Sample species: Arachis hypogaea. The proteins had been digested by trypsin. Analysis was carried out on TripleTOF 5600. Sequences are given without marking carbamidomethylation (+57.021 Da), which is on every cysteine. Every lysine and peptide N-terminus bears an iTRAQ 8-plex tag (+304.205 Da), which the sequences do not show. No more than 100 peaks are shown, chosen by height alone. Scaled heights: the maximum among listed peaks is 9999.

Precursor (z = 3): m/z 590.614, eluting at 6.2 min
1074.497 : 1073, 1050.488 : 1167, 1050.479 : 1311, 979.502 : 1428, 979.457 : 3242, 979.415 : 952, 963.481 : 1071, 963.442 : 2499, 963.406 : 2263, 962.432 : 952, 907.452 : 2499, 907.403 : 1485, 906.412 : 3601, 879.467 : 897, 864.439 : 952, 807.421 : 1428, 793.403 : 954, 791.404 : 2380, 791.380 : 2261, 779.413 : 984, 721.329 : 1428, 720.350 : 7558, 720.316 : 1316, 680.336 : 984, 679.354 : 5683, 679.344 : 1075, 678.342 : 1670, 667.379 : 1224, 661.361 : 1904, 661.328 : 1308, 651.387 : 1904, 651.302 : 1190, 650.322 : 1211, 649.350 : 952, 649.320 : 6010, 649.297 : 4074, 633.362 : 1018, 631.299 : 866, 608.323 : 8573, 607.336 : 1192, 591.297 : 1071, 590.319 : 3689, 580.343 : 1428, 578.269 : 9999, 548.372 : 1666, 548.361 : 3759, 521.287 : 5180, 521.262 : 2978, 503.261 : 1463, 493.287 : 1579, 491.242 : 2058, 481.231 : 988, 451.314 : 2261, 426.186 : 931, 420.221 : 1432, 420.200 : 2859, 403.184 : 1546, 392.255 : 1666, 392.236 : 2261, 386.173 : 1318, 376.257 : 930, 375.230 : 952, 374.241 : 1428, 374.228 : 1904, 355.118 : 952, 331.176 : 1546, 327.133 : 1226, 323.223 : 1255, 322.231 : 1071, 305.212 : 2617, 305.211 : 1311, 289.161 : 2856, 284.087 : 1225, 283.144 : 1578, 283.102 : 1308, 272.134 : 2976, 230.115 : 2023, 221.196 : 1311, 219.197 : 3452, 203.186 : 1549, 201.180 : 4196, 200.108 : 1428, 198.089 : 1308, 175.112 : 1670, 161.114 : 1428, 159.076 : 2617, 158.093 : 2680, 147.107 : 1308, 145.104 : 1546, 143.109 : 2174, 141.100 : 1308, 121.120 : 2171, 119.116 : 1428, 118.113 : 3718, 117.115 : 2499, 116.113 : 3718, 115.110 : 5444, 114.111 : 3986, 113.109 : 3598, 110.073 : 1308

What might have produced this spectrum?
1. SESAQGDAAASAMGGR (confidence 99%)

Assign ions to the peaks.
289.161: y3, 420.200: y4, 491.242: y5, 578.269: y6, 649.320: y7, 720.350: y8, 791.380: y9, 906.412: y10, 963.442: y11, 521.287: b2, 608.323: b3, 679.354: b4, 807.421: b5, 864.439: b6, 979.457: b7, 1050.488: b8, 158.093: y1-NH3, 272.134: y3-NH3, 403.184: y4-NH3, 631.299: y7-H2O, 962.432: b7-NH3, 493.287: a2, 230.115: internal AAS, 305.212: cleaved tag, 113.109: reporter, 114.111: reporter, 115.110: reporter, 116.113: reporter, 117.115: reporter, 118.113: reporter, 119.116: reporter, 121.120: reporter, 650.322: y7 iso1

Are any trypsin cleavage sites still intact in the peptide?
No missed sites.

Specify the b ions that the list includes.
b2, b3, b4, b5, b6, b7 and b8.

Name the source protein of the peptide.
3-hydroxy-3-methylglutaryl coenzyme A reductase (Ahy_A07g031576, A0A445C4E1), residues 1163 to 1178 (other genes whose proteins hold it: 1).